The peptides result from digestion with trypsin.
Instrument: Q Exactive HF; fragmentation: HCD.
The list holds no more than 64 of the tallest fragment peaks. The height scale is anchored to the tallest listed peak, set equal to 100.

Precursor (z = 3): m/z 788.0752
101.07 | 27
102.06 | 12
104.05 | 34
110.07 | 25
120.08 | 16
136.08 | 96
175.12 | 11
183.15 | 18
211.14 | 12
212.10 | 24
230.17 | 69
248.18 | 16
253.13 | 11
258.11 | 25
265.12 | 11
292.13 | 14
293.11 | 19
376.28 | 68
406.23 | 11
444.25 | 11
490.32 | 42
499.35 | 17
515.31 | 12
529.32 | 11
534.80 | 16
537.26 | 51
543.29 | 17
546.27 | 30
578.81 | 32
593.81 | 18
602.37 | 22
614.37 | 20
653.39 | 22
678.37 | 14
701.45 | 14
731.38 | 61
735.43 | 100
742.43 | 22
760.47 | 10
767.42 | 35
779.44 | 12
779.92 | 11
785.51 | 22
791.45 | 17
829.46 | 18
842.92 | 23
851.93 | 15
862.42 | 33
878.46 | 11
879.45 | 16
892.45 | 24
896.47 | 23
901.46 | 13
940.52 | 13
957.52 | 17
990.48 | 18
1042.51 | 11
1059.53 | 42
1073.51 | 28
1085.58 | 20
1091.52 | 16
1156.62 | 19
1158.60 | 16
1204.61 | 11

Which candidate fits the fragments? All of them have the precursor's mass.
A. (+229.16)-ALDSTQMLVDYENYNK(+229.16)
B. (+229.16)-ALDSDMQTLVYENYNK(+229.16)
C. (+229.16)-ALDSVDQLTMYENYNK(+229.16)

Answer: B

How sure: 99%
Marked peaks:
136.08	imm Y
230.17	cleaved tag
376.28	y1+
731.38	b5+
490.32	y2+
1059.53	y6+
767.42	y4+
104.05	imm M
862.42	b6+
1073.51	b8-H2O+
101.07	imm Q
896.47	y5+
653.39	y3+
990.48	b7+
1091.52	b8+
879.45	y5-NH3+
1158.60	y7+
102.06	imm E
1204.61	b9+
878.46	y5-H2O+
1042.51	y6-NH3+
529.32	b3+